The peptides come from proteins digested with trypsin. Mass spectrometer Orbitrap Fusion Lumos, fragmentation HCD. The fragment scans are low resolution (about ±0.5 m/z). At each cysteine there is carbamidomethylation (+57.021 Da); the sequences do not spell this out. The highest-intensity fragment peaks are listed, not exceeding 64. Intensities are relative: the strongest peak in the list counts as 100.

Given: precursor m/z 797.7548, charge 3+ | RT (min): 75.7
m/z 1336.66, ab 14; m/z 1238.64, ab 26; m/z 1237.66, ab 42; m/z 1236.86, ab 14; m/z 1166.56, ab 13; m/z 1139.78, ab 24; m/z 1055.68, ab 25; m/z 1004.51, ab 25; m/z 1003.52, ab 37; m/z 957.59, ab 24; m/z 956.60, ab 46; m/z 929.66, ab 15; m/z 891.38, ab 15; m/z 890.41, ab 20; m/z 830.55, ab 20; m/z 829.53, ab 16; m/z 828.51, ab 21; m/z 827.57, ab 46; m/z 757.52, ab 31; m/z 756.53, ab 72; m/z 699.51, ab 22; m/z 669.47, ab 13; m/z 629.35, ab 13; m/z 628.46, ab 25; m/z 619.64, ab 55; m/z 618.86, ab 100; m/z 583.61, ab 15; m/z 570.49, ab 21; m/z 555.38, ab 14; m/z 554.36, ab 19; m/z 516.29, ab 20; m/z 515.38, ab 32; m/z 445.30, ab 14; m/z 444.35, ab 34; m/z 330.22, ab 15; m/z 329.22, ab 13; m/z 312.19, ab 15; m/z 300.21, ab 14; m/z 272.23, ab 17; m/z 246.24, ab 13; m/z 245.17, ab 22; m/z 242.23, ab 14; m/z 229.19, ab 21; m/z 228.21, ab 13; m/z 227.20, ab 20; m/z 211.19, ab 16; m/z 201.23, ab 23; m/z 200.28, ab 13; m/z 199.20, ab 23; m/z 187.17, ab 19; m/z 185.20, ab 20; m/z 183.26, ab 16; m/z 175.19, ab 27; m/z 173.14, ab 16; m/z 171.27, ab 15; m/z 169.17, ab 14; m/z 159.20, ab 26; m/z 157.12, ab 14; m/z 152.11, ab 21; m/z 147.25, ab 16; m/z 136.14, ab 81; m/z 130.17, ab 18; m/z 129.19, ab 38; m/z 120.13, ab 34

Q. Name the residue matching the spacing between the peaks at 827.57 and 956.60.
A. The gap is 129.03, which matches glutamate (E), residue mass 129.04.

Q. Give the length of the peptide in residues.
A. The peptide is 23 residues long.

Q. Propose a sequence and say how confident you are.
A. KDDITSDDIYAVVEAGALAGVLR
Confidence: secure

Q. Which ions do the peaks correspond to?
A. 136.14 (Imm-Y), 756.53 (y8), 956.60 (y10), 827.57 (y9), 1237.66 (b11), 1003.52 (b9), 444.35 (y4), 515.38 (y5), 757.52 (y8 13C), 175.19 (y1), 1238.64 (b11 13C), 1004.51 (b9 13C), 1055.68 (y11), 628.46 (y6), 957.59 (y10 13C), 699.51 (y7), 828.51 (y9 13C), 890.41 (b8), 227.20 (b2-17), 891.38 (b8 13C), 157.12 (y1-18), 1336.66 (b12), 629.35 (y6 13C), 1166.56 (b10)

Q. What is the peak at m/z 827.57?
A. m/z 827.57 is labelled y9, which refers to the last 9 residues (AGALAGVLR), charge 1+.